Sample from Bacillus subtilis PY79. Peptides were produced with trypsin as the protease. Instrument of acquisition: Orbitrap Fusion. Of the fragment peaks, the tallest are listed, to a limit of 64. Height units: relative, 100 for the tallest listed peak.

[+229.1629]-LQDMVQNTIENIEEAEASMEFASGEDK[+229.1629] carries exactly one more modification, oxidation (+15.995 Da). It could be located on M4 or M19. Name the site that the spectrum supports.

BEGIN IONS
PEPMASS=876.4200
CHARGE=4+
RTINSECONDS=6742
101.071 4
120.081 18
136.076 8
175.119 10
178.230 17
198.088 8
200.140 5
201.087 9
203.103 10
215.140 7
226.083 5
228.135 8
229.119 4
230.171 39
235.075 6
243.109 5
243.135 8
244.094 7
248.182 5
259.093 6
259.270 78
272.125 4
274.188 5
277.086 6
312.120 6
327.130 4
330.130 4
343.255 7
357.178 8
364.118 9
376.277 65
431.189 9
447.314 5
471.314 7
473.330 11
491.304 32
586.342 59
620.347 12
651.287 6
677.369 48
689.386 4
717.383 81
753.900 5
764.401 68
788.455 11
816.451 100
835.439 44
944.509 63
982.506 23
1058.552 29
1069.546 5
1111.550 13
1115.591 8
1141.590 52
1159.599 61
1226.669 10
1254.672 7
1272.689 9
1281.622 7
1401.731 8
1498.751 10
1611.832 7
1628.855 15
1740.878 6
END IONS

The modified site is M19, giving [+229.1629]-LQDMVQNTIENIEEAEASM[+15.9949]EFASGEDK[+229.1629]. Putting the modification on M19 matches b4 at 717.383, b5 at 816.451 and b6 at 944.509; putting it on M4 does not.

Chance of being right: 99%
Peak assignments: 101.071 immonium Q, 120.081 immonium F, 200.140 int(VQ-CO), 201.087 int(EA), 215.140 int(TI), 228.135 int(VQ), 230.171 whole tag, 235.075 int(SM[+15.9949]), 243.109 int(QN), 243.135 int(IE), 244.094 int(QD), 259.093 int(EE), 272.125 int(AEA), 277.086 int(M[+15.9949]E), 312.120 int(EEA-H2O), 330.130 int(EEA), 343.255 b1, 357.178 int(IEN), 364.118 int(SM[+15.9949]E), 376.277 y1, 471.314 b2, 491.304 y2, 586.342 b3, 620.347 y3, 677.369 y4, 689.386 a4, 717.383 b4, 764.401 y5, 788.455 a5, 816.451 b5, 835.439 y6, 944.509 b6, 982.506 y7, 1058.552 b7, 1111.550 y8, 1141.590 b8-H2O, 1159.599 b8, 1254.672 b9-H2O, 1272.689 b9, 1281.622 y10-CH4SO, 1401.731 b10, 1498.751 b11-NH3, 1611.832 b12-NH3, 1628.855 b12, 1740.878 b13-NH3